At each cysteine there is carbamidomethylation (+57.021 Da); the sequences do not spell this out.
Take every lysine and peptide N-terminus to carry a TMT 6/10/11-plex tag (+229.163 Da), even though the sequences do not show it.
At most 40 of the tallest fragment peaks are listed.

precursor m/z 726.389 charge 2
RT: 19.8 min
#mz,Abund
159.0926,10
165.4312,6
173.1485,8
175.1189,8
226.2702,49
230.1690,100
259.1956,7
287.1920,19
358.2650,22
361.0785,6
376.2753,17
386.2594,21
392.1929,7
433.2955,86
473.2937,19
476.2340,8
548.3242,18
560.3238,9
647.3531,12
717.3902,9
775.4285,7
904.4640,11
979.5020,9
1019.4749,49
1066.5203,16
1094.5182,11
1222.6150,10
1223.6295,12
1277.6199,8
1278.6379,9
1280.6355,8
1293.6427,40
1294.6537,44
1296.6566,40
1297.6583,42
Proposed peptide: GVSSSQEN[Deamidated]GK
Match probability: 99%
Calculated mass: 1450.7669 Da
Share of listed intensity explained: 57%
Bonds covered: 9 of 9
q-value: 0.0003
From protein: Cell adhesion molecule 4 (CADM4, Q8NFZ8)
Location: 167-176
Taxon: Homo sapiens
Order not fixed by the main ion series: none
Peak annotations: 230.1690: cleaved tag; 259.1956: a1; 287.1920: b1; 358.2650: a2; 376.2753: y1; 386.2594: b2; 433.2955: y2; 473.2937: b3; 548.3242: y3; 560.3238: b4; 647.3531: b5; 717.3902: parent-H2O++; 775.4285: b6; 904.4640: b7; 979.5020: y7; 1019.4749: b8; 1066.5203: y8

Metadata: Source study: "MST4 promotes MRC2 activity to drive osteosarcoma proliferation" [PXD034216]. Species sampled: Homo sapiens. Protease for the digest: trypsin. Fragmentation by HCD; spectra measured on Orbitrap Fusion.